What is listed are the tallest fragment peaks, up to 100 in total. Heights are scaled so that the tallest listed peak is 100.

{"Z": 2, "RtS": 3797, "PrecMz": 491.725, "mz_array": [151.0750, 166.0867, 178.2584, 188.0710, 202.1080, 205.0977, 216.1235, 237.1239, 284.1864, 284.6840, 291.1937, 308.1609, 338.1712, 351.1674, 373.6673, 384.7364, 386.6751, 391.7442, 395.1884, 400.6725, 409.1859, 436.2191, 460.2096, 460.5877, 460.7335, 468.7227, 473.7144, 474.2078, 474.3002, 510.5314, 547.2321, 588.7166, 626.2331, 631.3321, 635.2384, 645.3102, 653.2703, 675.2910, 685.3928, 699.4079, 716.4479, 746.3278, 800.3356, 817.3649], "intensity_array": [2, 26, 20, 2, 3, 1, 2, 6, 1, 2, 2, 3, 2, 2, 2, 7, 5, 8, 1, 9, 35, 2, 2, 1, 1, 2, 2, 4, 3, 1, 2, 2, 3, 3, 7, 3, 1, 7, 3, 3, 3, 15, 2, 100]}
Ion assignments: 166.0867 (y1); 237.1239 (y2); 308.1609 (y3); 436.2191 (y4); 547.2321 (b4); 675.2910 (b5); 746.3278 (b6); 373.6673 (b6++); 817.3649 (b7); 409.1859 (b7++); 800.3356 (b7-NH3); 400.6725 (b7-NH3++)
Call: DHFFQAAF (99%)
Elemental formula: C48H59N11O12; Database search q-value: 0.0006; Protein: Pleckstrin (PLEK, P08567); Order not fixed by the main ion series: D1-F4

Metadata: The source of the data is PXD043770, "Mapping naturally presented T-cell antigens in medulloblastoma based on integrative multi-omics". Sample: Homo sapiens. Conditions of this sample: material: brain tumor tissue; clinical group: medulloblastoma; extract: HLA class I immunoprecipitation (W6/32). The analysis was done without digesting the sample with a protease. Fragment spectra were generated by CID and measured on Orbitrap Fusion Lumos.